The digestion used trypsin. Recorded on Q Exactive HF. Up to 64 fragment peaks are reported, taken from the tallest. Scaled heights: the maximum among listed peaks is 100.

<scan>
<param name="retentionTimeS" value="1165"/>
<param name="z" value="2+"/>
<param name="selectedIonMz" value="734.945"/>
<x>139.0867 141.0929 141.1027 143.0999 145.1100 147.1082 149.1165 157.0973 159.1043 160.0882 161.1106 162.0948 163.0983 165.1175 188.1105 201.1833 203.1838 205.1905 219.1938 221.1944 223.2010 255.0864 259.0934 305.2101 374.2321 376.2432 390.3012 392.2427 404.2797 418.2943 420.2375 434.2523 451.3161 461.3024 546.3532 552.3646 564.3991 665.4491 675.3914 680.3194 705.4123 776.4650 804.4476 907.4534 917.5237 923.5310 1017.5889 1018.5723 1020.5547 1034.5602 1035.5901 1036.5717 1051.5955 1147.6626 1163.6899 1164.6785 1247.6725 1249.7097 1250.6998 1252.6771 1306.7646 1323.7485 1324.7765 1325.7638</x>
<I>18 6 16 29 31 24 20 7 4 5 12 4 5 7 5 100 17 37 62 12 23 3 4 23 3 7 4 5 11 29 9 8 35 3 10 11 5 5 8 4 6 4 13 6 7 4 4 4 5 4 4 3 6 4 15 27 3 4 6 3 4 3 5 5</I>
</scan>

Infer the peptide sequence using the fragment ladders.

The 2+ precursor ion, m/z 734.945, has neutral mass 1467.875 Da.

The y series is read from the C-terminus and starts from water plus a proton (19.018):
y1 451.3161: +432.2983 = K(+304.21)
y2 552.3646: +101.0485 = T
y3 665.4491: +113.0845 = L/I
y5 923.5310: +258.0819 = perhaps E + E
y6 1051.5955: +128.0645 = Q
Last y ion to whole peptide (MH+): 417.29 = L/I with the terminal +304.21

Starting from a proton (1.007), the b series reads from the N-terminus:
b1 418.2943: +417.2870 = L/I with the terminal +304.21
b2 546.3532: +128.0589 = Q
b3 675.3914: +129.0382 = E
b4 804.4476: +129.0562 = E
b5 917.5237: +113.0761 = L/I
b6 1018.5723: +101.0486 = T
MH+ - H2O - last b ion: 432.30 = K(+304.21)

The peptide matched here is [iTRAQ8plex]-LQEEITK[iTRAQ8plex]; its mass is calculated as 1467.876 Da. Telling L from I takes more than these masses.

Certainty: high
Marked peaks:
| m/z | ion |
|---|---|
| 451.3161 | y1 |
| 552.3646 | y2 |
| 665.4491 | y3 |
| 923.5310 | y5 |
| 1051.5955 | y6 |
| 418.2943 | b1 |
| 546.3532 | b2 |
| 675.3914 | b3 |
| 804.4476 | b4 |
| 917.5237 | b5 |
| 1018.5723 | b6 |
| 1034.5602 | y6-17 |
| 390.3012 | a1 |
| 305.2101 | tag ion |